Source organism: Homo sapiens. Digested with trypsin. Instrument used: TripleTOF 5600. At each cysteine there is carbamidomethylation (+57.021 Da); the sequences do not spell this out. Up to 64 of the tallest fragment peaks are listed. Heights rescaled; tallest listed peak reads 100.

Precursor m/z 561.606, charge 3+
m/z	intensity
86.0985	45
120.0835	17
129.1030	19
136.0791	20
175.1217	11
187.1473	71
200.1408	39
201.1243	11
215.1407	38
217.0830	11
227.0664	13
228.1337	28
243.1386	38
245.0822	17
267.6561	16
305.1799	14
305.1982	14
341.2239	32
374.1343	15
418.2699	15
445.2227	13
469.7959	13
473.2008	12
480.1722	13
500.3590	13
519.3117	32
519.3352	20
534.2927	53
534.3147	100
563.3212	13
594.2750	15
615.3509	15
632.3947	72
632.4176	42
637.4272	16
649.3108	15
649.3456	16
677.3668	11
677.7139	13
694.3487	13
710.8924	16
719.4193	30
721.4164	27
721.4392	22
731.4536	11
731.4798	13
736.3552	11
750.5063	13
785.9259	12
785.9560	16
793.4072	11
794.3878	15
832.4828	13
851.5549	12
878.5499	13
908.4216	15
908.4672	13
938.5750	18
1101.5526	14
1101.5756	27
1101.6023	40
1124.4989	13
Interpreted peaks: 86.0985 L/I immonium, 120.0835 F immonium, 136.0791 Y immonium, 175.1217 y1, 200.1408 a2, 228.1337 b2, 267.6561 y4++, 341.2239 b3, 534.3147 y4, 649.3456 y5, 736.3552 y6, 793.4072 y7, 908.4216 y8, 1124.4989 y10
Peptide: NLIAFSEDGSDPYVR (99%)
Chemical formula: C74H111N19O26 | Backbone bonds with an ion: 9 of 14 | Protein's organism: Homo sapiens